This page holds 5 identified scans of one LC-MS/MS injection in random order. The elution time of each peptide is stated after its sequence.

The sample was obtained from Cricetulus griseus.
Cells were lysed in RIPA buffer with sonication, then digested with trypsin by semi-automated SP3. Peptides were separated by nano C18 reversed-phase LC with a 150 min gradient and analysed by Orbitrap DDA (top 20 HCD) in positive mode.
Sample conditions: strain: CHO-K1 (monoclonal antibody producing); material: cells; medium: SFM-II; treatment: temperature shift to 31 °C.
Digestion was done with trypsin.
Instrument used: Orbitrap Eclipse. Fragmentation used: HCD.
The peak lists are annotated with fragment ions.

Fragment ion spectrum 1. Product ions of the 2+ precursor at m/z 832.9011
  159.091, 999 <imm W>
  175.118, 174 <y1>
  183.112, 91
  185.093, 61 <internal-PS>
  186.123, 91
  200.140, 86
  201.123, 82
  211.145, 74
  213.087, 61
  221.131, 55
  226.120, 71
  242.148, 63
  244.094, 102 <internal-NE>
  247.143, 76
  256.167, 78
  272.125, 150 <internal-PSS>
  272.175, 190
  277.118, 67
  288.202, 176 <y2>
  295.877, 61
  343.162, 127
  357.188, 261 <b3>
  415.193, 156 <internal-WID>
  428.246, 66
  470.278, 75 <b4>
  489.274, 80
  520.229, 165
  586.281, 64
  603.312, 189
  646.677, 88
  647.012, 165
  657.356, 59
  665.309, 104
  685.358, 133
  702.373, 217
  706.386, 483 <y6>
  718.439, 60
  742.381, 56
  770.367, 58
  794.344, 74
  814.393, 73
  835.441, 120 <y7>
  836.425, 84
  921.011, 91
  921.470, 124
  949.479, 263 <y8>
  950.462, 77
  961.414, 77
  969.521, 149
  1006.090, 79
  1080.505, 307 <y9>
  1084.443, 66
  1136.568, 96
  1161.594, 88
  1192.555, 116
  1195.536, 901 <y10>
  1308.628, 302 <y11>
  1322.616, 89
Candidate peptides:
- GIWIDMNEPSSFIR: 99%
Retention time: 111.1 min

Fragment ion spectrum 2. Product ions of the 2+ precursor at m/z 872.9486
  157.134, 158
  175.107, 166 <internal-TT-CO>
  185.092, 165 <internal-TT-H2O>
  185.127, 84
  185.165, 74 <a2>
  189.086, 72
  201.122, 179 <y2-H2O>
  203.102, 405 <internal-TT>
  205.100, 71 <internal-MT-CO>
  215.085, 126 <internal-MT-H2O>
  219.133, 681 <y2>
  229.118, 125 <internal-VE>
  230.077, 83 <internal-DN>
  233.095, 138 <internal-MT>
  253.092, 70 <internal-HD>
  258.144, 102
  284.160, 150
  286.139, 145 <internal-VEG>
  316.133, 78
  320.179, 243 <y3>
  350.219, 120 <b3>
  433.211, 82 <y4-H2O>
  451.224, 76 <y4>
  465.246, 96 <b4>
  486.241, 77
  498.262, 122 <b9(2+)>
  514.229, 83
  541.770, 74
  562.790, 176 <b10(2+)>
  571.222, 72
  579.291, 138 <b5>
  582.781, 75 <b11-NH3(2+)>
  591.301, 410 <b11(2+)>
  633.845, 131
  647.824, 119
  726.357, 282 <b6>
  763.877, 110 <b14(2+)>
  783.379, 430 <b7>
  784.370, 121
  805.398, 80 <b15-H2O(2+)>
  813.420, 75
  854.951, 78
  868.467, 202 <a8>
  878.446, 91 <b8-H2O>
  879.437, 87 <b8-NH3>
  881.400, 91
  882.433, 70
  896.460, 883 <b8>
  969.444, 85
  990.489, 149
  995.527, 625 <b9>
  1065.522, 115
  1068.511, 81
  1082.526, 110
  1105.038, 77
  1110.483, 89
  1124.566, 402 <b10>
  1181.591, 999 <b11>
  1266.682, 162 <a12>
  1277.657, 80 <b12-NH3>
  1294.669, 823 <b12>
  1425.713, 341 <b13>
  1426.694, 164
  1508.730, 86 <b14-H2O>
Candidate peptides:
- VIHDNFGIVEGLMTTV: 99%
Retention time: 122.3 min

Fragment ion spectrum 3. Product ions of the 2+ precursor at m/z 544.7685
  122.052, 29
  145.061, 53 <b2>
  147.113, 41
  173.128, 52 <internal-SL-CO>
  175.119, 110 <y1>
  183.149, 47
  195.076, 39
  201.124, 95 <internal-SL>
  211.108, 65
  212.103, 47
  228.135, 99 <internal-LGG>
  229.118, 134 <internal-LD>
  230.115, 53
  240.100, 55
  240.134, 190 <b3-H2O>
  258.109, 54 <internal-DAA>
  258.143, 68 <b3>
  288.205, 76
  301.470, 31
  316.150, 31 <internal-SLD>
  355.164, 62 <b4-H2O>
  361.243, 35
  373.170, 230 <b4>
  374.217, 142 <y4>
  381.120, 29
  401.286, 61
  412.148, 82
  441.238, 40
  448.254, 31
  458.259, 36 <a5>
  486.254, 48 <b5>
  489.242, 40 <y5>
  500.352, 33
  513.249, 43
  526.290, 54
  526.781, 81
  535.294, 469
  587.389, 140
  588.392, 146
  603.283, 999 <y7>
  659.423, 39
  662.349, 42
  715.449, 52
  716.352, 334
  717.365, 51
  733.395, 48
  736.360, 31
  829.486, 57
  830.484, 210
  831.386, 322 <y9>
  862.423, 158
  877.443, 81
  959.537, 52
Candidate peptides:
- GSLDLGGDAAGR: 99%
Retention time: 48.7 min

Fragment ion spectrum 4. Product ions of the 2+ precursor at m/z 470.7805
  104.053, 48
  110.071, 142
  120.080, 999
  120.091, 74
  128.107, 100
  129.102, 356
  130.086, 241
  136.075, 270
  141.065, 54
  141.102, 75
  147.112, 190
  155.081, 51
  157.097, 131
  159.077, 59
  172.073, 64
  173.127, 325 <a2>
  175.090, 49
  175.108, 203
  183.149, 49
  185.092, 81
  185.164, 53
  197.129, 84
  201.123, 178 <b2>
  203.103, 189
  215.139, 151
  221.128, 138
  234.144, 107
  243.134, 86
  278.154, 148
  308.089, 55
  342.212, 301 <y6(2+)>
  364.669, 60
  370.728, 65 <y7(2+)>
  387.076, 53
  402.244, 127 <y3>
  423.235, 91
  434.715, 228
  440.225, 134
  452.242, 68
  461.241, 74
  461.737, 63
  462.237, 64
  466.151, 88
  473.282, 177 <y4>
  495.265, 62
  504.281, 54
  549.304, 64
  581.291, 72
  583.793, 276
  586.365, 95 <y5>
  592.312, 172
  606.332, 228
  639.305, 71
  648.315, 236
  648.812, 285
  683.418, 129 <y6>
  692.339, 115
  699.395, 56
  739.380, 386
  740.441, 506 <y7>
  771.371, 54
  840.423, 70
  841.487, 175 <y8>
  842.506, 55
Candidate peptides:
- VTGPLALNR: 99%
Retention time: 53.9 min

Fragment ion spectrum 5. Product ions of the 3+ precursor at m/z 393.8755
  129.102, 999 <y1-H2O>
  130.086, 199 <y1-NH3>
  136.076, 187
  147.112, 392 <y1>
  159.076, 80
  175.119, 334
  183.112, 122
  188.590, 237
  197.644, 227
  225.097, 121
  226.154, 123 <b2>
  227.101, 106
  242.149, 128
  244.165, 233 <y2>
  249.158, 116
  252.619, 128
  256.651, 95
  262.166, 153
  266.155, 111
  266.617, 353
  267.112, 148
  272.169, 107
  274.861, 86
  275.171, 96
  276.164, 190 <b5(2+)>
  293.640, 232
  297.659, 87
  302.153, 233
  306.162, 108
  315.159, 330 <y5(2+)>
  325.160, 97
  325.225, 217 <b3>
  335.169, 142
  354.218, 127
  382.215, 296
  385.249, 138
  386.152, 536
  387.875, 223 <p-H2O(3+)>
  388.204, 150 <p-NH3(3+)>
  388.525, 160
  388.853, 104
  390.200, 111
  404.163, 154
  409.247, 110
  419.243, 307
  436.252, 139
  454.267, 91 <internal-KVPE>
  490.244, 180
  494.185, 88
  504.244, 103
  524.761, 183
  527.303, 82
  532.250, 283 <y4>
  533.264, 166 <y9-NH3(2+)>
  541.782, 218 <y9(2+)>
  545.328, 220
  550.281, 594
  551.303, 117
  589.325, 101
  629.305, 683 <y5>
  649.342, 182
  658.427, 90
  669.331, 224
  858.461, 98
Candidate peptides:
- PKVPEPC[Carbamidomethyl]QPK: 99%
Retention time: 28.8 min